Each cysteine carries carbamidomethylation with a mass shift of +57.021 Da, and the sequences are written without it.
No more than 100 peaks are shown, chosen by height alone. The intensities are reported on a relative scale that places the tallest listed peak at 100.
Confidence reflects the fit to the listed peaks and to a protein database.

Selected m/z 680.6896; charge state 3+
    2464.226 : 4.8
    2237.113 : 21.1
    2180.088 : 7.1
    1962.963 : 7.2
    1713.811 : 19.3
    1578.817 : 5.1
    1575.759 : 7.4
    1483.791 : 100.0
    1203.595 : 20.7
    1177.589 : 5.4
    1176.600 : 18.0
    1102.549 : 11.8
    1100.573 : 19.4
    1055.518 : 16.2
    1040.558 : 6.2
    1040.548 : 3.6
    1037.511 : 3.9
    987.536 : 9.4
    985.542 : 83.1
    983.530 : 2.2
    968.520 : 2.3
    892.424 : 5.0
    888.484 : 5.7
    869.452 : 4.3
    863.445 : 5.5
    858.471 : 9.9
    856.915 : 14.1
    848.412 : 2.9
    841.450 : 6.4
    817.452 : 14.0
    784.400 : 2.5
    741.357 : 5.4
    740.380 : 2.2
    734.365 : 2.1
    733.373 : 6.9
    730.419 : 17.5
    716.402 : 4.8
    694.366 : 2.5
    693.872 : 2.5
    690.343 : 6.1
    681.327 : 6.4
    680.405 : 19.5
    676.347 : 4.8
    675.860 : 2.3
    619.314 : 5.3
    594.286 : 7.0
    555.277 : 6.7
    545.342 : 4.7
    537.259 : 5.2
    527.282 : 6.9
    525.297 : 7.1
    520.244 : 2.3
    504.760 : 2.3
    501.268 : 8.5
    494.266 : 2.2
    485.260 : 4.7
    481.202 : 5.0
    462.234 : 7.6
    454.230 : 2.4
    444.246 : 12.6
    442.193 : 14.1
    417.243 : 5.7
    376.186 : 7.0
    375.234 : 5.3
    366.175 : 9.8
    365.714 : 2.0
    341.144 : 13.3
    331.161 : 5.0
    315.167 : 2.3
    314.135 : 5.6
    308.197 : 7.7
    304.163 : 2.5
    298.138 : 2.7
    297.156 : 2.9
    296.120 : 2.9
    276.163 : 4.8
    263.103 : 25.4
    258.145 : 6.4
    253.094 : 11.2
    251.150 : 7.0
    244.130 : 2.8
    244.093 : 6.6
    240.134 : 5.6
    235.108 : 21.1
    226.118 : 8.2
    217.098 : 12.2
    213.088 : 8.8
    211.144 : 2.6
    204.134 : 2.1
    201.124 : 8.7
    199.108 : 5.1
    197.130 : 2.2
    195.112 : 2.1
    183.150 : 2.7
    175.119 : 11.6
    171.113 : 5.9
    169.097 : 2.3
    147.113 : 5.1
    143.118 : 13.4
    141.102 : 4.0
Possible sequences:
* ADKFIDLHDPATNNLVTR, high, 99%
Elemental formula: C89H142N26O29
Mass error: +1.6 ppm
Intensity explained: 27%
Bond coverage: 13 of 17
Measured neutral mass: 2039.047 Da
Order not fixed by the main ion series: A1-K3, N13-L15
Fragment annotation:
175.119	y1
276.163	y2
297.156	b3-H2O
298.138	b3-NH3
315.167	b3
366.175	int. DLH
375.234	y3
376.186	int. FID
462.234	b4
481.202	int. DLHD
619.314	y11^2+
675.860	y12^2+
690.343	b6
716.402	y6
733.373	y13^2+
817.452	y7
863.445	y15^2+
888.484	y8
968.520	y9-NH3
985.542	y9
1037.511	b9-H2O
1055.518	b9
1100.573	y10
1578.817	y14

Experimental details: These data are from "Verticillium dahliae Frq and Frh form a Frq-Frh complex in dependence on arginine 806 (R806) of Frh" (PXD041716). The sample under study is from Verticillium dahliae JR2. Conditions of this sample: strain: JR2; material: mycelium; medium: simulated xylem medium; time: 2 days; extract: GFP pull-down eluate. Proteins were digested with trypsin. Measured on Q Exactive HF. Note that fragments of known charge are reported as if singly charged.